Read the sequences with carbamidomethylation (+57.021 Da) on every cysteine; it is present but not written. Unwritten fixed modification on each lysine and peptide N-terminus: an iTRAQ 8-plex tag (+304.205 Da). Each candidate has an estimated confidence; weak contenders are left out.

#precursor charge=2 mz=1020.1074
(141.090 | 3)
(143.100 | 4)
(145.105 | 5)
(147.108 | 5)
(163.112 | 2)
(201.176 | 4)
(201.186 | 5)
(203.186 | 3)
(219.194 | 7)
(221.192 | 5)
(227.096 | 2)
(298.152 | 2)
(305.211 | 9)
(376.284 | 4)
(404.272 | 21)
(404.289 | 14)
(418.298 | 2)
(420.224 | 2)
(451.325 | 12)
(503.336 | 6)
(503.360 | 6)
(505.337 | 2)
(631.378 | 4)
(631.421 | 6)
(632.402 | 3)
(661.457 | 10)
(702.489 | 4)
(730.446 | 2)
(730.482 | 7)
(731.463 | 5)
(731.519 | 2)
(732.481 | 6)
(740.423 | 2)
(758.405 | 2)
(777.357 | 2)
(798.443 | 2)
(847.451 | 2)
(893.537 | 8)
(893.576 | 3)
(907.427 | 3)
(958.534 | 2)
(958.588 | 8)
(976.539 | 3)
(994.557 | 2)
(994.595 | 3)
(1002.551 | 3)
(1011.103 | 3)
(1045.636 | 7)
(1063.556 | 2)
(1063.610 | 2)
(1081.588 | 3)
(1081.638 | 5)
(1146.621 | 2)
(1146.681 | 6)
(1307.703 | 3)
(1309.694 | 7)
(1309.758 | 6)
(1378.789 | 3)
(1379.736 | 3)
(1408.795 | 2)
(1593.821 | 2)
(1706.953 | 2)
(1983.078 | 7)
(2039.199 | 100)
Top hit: VVQVYTSPEAPLK (confident, 99%)
Molecular formula: C80[13C]14H155N21[15N]2O26; Calculated mass: 2038.1924 Da; Explained intensity: 53%; Cleavages seen: 8 of 12; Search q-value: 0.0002; Protein: NAD(P)-binding domain-containing protein (Ahy_B03g068348, A0A445A9P7); Protein positions: 327-339; Precursor neutral mass: 2038.200 Da; Stretches of unproven order: V1-Q3, P8-E9, P11-L12
Matched peaks:
(141.090 | 3) n/a
(143.100 | 4) n/a
(145.105 | 5) n/a
(147.108 | 5) n/a
(163.112 | 2) n/a
(201.176 | 4) n/a
(201.186 | 5) n/a
(203.186 | 3) n/a
(219.194 | 7) n/a
(221.192 | 5) n/a
(227.096 | 2) n/a
(298.152 | 2) n/a
(305.211 | 9) whole tag
(376.284 | 4) a1+
(404.272 | 21) n/a
(404.289 | 14) n/a
(418.298 | 2) n/a
(420.224 | 2) n/a
(451.325 | 12) y1+
(503.336 | 6) n/a
(503.360 | 6) n/a
(505.337 | 2) n/a
(631.378 | 4) n/a
(631.421 | 6) n/a
(632.402 | 3) n/a
(661.457 | 10) y3+
(702.489 | 4) a4+
(730.446 | 2) n/a
(730.482 | 7) b4+
(731.463 | 5) n/a
(731.519 | 2) n/a
(732.481 | 6) y4+
(740.423 | 2) n/a
(758.405 | 2) n/a
(777.357 | 2) n/a
(798.443 | 2) n/a
(847.451 | 2) n/a
(893.537 | 8) b5+
(893.576 | 3) n/a
(907.427 | 3) n/a
(958.534 | 2) n/a
(958.588 | 8) y6+
(976.539 | 3) n/a
(994.557 | 2) n/a
(994.595 | 3) b6+
(1002.551 | 3) n/a
(1011.103 | 3) parent-H2O++
(1045.636 | 7) y7+
(1063.556 | 2) n/a
(1063.610 | 2) b7-H2O+
(1081.588 | 3) n/a
(1081.638 | 5) b7+
(1146.621 | 2) n/a
(1146.681 | 6) y8+
(1307.703 | 3) b9+
(1309.694 | 7) n/a
(1309.758 | 6) n/a
(1378.789 | 3) n/a
(1379.736 | 3) n/a
(1408.795 | 2) y10+
(1593.821 | 2) n/a
(1706.953 | 2) n/a
(1983.078 | 7) n/a
(2039.199 | 100) parent+

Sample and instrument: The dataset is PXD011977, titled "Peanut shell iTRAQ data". The specimen is from Arachis hypogaea. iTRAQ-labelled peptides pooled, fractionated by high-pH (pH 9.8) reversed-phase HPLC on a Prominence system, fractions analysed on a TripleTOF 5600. Experimental condition: run type: fraction series; material: shell; extract: high-pH reversed-phase peptide fraction; itraq channels: mixed treatment conditions. Proteolysis was carried out with trypsin. Which instrument? TripleTOF 5600.